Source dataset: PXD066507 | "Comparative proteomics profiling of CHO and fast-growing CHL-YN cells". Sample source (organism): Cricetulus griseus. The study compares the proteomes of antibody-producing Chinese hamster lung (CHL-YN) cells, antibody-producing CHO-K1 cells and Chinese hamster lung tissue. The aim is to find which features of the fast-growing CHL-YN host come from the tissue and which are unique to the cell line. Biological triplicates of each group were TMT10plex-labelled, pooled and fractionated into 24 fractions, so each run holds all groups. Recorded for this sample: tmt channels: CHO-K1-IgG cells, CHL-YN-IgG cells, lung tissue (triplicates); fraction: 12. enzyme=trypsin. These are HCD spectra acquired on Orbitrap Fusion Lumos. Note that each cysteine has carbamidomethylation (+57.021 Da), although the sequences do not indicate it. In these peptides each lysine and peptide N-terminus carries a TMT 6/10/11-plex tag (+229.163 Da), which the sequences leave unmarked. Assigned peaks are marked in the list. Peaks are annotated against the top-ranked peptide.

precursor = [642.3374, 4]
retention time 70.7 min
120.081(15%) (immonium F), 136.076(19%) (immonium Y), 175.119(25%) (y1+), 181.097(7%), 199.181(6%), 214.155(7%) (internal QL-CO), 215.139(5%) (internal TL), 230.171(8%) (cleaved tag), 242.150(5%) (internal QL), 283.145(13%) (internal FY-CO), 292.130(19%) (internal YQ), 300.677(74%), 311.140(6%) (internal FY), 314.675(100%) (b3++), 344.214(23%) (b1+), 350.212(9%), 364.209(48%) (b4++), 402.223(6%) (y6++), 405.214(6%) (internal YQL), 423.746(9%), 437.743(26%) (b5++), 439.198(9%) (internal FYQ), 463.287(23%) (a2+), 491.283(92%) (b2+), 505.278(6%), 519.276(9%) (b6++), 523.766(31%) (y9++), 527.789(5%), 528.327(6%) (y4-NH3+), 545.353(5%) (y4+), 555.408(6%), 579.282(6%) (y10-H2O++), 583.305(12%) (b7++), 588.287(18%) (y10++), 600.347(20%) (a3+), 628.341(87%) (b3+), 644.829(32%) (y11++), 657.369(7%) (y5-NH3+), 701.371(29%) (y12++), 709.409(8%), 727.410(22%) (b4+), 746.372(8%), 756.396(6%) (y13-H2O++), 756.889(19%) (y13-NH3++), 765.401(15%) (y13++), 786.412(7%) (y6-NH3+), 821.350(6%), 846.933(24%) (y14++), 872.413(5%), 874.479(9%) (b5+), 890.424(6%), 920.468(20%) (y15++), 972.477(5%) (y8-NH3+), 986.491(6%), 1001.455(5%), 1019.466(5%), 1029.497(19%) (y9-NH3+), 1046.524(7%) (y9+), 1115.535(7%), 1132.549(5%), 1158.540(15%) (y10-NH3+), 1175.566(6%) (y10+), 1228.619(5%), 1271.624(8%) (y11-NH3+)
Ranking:
#1 NFHVFYQLLEGGEEETLRR (confident, 99%)
Mods: only the fixed ones | Elemental formula: C113[13C]4H177N30[15N]O34 | Theoretical neutral mass: 2565.3179 Da | Share of listed intensity explained: 83% | Bonds covered: 13 of 18 | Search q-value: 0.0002 | Observed mass: 2565.320 Da | Residues the ladder does not order: G11-E13, T16-R18